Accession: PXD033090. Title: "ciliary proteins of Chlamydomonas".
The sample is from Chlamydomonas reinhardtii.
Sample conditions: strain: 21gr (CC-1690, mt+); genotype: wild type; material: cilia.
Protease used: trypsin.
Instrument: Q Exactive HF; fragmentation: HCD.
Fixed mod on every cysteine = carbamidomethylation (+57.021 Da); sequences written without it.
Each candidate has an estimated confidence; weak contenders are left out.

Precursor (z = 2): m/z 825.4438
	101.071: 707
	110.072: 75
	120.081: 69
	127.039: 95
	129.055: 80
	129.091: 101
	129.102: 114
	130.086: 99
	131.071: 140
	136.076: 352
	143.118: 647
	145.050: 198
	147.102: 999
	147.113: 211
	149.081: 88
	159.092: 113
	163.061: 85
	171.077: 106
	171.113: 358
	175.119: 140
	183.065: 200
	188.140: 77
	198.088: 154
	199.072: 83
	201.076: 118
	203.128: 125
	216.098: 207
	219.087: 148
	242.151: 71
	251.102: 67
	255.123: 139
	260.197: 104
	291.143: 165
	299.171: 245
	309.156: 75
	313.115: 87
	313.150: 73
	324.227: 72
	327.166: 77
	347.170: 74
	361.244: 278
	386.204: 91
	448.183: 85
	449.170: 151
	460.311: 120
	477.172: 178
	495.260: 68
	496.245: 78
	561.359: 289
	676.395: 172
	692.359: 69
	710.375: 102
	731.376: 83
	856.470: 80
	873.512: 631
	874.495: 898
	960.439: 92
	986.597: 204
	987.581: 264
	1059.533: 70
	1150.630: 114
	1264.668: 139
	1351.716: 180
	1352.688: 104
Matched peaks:
y1 +K 147.11
y2 +L 260.20
y3 +T 361.24
y4 +V 460.31
y5 +T 561.36
y6 +N(deam) 676.40
y8 +PT 874.50
y9 +L 987.58
y10 +Y 1150.63
y11 +N 1264.67
y12 +S 1351.72
b2 +GI 171.11
b3 +Q 299.17
b4 +S 386.20
y1-18 129.10
y1-17 130.09
y8-18 856.47
y13-18(2+) 731.38
a2 143.12
QS-18 internal 198.09
QS internal 216.10
IQ internal 242.15
imm. Q 101.07
imm. Y 136.08
Top hit: GIQSNYLPTN(deam)TVTLK (98%)
Molecular formula: C73H120N18O25
Monoisotopic mass: 1648.8672 Da
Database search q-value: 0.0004
Protein's organism: Chlamydomonas reinhardtii